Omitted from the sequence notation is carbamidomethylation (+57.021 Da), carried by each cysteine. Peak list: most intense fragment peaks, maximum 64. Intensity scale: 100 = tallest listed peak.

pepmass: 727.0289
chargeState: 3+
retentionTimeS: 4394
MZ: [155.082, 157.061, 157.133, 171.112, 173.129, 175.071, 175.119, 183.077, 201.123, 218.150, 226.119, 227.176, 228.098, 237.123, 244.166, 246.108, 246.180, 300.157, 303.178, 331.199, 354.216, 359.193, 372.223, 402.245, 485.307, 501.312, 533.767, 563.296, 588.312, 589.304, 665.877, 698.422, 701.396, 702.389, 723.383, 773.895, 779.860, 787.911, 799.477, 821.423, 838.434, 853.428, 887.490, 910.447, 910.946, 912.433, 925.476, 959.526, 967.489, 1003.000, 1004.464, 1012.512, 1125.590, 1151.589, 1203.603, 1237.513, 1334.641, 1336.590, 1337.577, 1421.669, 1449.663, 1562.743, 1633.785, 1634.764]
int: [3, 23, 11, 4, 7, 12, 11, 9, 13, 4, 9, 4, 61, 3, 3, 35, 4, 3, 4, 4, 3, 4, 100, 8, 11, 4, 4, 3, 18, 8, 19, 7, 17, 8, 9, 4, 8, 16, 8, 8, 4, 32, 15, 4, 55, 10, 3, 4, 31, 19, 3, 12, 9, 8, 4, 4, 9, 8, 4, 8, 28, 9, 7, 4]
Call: SSALDMEN[Deamidated]FRTEVNVLPGAK 98%
PTMs: deamidation on N8; Formula: C93H151N25O33S; Theoretical neutral mass: 2178.0627 Da; Error: +1.0 ppm; Explained intensity: 60%; Cleavages seen: 11 of 19; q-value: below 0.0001; Protein: Inter-alpha-trypsin inhibitor heavy chain H2 (ITIH2, P19823); Protein's organism: Homo sapiens; Order not fixed by the main ion series: F9-V13, N14-V15, P17-G18, A19-K20
Ion assignments: int(PG) 155.082 | b2-H2O 157.061 | b2 175.071 | y2-NH3 201.123 | y2 218.150 | int(PGA) 226.119 | b3-H2O 228.098 | b3 246.108 | int(ALD) 300.157 | a4 331.199 | y4-H2O 354.216 | b4 359.193 | y4 372.223 | y5 485.307 | y12(2+) 665.877 | y7 698.422 | y13(2+) 723.383 | y14(2+) 787.911 | y15(2+) 853.428 | y16(2+) 910.946 | y17(2+) 967.489 | y18(2+) 1003.000

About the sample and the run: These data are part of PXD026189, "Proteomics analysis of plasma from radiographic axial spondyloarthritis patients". Taxonomy: Homo sapiens. Protein cleavage by trypsin. Mass spectrometer used: Q Exactive HF.